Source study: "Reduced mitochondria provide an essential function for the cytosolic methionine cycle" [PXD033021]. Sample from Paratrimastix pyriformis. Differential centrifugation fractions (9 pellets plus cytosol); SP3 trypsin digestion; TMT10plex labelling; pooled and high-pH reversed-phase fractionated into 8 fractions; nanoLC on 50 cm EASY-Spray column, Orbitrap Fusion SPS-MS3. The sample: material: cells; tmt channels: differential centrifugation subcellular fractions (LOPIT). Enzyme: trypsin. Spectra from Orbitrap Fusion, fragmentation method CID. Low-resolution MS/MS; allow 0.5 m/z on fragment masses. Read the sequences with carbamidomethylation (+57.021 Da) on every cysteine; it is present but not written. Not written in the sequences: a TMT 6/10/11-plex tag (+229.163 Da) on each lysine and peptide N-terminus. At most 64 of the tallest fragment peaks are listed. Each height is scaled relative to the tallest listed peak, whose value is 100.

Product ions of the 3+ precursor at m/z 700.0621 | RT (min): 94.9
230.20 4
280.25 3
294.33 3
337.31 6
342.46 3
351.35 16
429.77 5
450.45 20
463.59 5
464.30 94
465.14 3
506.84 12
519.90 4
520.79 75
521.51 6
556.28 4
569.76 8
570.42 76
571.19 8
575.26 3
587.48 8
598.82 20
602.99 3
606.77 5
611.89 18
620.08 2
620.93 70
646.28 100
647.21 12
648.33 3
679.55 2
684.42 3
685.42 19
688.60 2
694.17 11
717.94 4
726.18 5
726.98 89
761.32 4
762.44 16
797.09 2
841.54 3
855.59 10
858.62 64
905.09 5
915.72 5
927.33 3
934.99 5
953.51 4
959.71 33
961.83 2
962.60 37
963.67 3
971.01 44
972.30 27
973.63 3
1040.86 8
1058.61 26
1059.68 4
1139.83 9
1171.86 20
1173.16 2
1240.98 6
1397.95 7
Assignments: b2^2 351.35 | b4^2 464.30 | b5^2 or y9-H2O^2 520.79 | b6^2 570.42 | b1 587.48 | b7^2 620.93 | y5 646.28 | y5+i 647.21 | prec-H2O^3 694.17 | b9^2 726.98 | b10^2 762.44 | y7-NH3 841.54 | b11^2 855.59 | y7 858.62 | y8 959.71 | b13^2 962.60 | b5 1040.86 | y9 1058.61 | y9+i 1059.68 | b6 1139.83 | y10 1171.86 | b7 1240.98 | y12 1397.95
Peptide call: KNPEIVTPDAWVDR, 99%
PTMs: only the fixed ones
Elemental formula: C89[13C]8H154N22[15N]2O27
Share of listed intensity explained: 73%
Bond coverage: 10 of 13
From protein: AP-2 complex subunit alpha-1 (PAPYR_3269, A0ABQ8USV9)
Observed mass: 2097.164 Da
Residues whose order the peaks leave open: P3-E4, P8-D9, V12-D13